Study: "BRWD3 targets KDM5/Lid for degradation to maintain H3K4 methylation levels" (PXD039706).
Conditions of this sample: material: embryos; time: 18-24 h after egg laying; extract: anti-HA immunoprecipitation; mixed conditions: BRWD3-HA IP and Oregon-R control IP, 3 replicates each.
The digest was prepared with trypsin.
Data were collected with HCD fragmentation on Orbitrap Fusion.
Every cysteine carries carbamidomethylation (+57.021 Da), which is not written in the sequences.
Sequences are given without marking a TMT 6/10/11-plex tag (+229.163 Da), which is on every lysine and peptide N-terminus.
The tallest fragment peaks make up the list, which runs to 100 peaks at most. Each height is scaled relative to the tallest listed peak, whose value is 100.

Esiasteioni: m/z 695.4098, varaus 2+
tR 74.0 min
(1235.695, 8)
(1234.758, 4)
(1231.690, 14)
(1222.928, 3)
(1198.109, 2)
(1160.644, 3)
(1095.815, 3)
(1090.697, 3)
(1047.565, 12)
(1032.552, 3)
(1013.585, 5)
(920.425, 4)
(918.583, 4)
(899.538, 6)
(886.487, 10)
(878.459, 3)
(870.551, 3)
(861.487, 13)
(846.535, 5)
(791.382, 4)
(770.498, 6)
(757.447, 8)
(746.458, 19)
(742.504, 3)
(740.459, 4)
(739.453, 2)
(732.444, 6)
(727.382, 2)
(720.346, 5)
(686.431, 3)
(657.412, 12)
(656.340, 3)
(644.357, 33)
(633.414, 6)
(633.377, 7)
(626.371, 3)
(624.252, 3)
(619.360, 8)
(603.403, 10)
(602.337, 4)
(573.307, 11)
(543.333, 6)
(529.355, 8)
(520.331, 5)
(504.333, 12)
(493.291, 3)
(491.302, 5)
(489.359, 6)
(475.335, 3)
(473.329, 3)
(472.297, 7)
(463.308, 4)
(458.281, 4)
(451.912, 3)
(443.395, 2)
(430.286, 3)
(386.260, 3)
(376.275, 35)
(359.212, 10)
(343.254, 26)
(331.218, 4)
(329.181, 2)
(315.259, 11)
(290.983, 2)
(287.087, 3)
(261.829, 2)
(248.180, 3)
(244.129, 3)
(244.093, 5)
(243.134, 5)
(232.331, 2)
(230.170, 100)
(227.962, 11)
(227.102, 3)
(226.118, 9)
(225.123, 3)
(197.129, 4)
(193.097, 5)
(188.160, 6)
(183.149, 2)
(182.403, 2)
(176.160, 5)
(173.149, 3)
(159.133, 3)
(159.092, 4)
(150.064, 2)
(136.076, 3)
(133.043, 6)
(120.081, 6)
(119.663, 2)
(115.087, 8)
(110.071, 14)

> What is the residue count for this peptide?
Number of residues: 7.

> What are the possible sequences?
{"LWDLEQK": "high, 98%"}

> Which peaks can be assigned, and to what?
159.092: imm. W
230.170: tag ion
315.259: a1
343.254: b1
376.275: y1
504.333: y2
633.377: y3
644.357: b3
746.458: y4
757.447: b4
861.487: y5
886.487: b5
1047.565: y6